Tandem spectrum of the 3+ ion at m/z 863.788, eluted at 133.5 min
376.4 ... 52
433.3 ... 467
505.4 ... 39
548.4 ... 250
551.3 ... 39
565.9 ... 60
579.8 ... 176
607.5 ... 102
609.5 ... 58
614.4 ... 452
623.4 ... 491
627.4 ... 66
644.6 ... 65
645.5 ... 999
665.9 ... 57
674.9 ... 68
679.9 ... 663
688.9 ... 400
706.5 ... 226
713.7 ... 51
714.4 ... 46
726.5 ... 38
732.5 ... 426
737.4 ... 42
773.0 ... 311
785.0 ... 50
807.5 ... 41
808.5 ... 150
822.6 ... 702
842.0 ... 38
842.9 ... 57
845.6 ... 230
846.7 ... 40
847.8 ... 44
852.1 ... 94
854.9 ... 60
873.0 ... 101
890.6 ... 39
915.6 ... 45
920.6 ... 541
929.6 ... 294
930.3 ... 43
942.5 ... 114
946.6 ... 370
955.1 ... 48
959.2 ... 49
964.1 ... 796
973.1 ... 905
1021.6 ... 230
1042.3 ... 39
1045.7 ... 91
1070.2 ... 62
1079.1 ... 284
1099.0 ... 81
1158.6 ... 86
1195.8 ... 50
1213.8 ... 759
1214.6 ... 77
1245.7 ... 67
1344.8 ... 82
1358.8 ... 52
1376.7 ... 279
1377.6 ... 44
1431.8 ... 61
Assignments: 376.4 [y1] | 433.3 [y2] | 548.4 [y3] | 645.5 [y4] | 732.5 [y5] | 845.6 [y6] | 946.6 [y7] | 1045.7 [y8] | 1213.8 [y10] | 607.5 [y10++] | 1344.8 [y11] | 1431.8 [y12] | 785.0 [y13++] | 942.5 [y16++] | 706.5 [b4] | 890.6 [b6] | 1158.6 [b8] | 579.8 [b8++] | 1245.7 [b9] | 623.4 [b9++] | 1376.7 [b10] | 688.9 [b10++] | 737.4 [b11++] | 773.0 [b12++] | 822.6 [b13++] | 873.0 [b14++] | 973.1 [b16++] | 1079.1 [b18++] | 627.4 [y4-H2O] | 714.4 [y5-H2O] | 1195.8 [y10-H2O] | 1358.8 [b10-H2O] | 679.9 [b10-H2O++] | 920.6 [b15-H2O++] | 964.1 [b16-H2O++] | 1070.2 [b18-H2O++] | 929.6 [b15++ or y7-NH3] | 1021.6 [b7 or b17++] | 846.7 [y6 isotope] | 1214.6 [y10 isotope] | 1377.6 [b10 isotope]
Peptide matches:
  [TMT6plex]-YIAEPSMHSMPAVTLSPN[Deamidated]GK[TMT6plex] (confidence 0.99)
Mods: a TMT 6/10/11-plex tag on the N-terminus, deamidation on N18 and a TMT 6/10/11-plex tag on K20; Molecular formula: C109[13C]8H187N25[15N]2O34S2; Monoisotopic mass: 2588.3384 Da; Cleavages seen: 15 of 19; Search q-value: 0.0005; Source protein: Pre-mRNA-processing factor 17 (CDC40, O60508); Organism: Homo sapiens; Neutral mass: 2588.342 Da

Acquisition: This one is from Homo sapiens. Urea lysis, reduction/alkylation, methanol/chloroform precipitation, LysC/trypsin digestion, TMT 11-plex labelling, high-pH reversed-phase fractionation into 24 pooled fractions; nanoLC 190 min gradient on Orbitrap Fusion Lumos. Experimental condition: run type: fraction series; strain: Jurkat; material: cells; health: T-cell acute lymphoblastic leukemia cell line; time: 4 hours; tmt channels: vehicle (DMSO) x3, ALV1 1 µM, ALV2 1 µM; fraction: 17. The peptides result from digestion with trypsin. The instrument in this experiment was Orbitrap Fusion Lumos; ions were fragmented by CID. The fragment scans are low resolution (about ±0.5 m/z).